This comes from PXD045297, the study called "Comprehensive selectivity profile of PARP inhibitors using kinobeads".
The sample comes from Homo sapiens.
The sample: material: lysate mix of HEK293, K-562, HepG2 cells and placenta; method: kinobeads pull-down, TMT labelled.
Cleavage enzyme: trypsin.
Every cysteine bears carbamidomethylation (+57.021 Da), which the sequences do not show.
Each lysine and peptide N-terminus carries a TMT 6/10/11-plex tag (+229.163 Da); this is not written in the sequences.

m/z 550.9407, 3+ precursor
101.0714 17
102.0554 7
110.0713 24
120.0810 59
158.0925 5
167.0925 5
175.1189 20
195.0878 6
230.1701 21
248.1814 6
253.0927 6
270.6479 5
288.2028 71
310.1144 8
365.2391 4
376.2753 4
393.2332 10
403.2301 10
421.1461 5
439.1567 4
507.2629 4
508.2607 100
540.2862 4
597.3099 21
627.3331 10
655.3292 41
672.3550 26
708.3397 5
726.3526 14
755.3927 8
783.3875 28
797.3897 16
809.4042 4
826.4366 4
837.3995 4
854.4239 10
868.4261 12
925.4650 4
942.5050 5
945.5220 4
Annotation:
101.0714 → Imm-Q
102.0554 → Imm-E
110.0713 → Imm-H
120.0810 → Imm-F
158.0925 → y_1-NH3
167.0925 → internal GH-CO
175.1189 → y_1
195.0878 → internal GH
230.1701 → tag ion
253.0927 → internal HD
270.6479 → y_4^2+
288.2028 → y_2
310.1144 → internal GHD
365.2391 → a_1
393.2332 → b_1
403.2301 → y_3
439.1567 → internal EGHD
508.2607 → b_2
540.2862 → y_4
597.3099 → y_5
627.3331 → a_3
655.3292 → b_3
708.3397 → y_6-H2O
726.3526 → y_6
755.3927 → a_4
783.3875 → b_4
797.3897 → y_7
837.3995 → b_5-NH3
854.4239 → b_5
868.4261 → y_8
925.4650 → b_6
Possible peptides:
  YDFQAAEGHDLR - 99%
Theoretical neutral mass: 1649.8001 Da
Share of listed intensity explained: 90%
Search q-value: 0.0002
Protein: Tyrosine-protein kinase Tec (TEC, P42680)
Organism: Homo sapiens
Observed mass: 1649.800 Da
Specificity: one end was not made by the enzyme